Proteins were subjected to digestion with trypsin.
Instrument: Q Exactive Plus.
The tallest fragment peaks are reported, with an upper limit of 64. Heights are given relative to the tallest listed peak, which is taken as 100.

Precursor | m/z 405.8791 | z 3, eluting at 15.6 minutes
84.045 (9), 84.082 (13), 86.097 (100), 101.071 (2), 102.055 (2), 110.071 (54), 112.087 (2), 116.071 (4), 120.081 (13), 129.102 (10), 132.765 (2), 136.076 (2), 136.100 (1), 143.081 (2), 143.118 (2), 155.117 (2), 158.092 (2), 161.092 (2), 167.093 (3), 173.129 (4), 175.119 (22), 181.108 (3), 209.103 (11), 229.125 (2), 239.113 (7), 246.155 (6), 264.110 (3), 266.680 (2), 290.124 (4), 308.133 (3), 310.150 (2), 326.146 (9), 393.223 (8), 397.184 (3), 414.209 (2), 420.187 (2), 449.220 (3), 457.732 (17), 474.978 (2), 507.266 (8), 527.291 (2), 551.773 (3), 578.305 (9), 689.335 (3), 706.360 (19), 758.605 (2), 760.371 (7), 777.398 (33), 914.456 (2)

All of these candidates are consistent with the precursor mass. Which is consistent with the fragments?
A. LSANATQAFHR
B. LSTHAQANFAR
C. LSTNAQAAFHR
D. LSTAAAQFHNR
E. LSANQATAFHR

Selected: B, LSTHAQANFAR. The b and y ions that match come to 2 for A, 10 for B, 4 for C, 4 for D and 2 for E.

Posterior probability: 99%
Ions assigned:
mz,ion
175.119,y1
246.155,y2
393.223,y3
507.266,y4
578.305,y5
706.360,y6
777.398,y7
914.456,y8
457.732,y8^2+
551.773,y10^2+
158.092,y1-NH3
689.335,y6-NH3
760.371,y7-NH3
449.220,y8-NH3^2+
173.129,a2
181.108,internal HA-CO
209.103,internal HA
239.113,internal TH
308.133,internal STH-H2O
310.150,internal THA
326.146,internal STH
397.184,internal STHA
84.045,imm(Q-NH3)
86.097,imm(L/I)
101.071,imm(Q)
110.071,imm(H)
112.087,imm(R-NH3)
120.081,imm(F)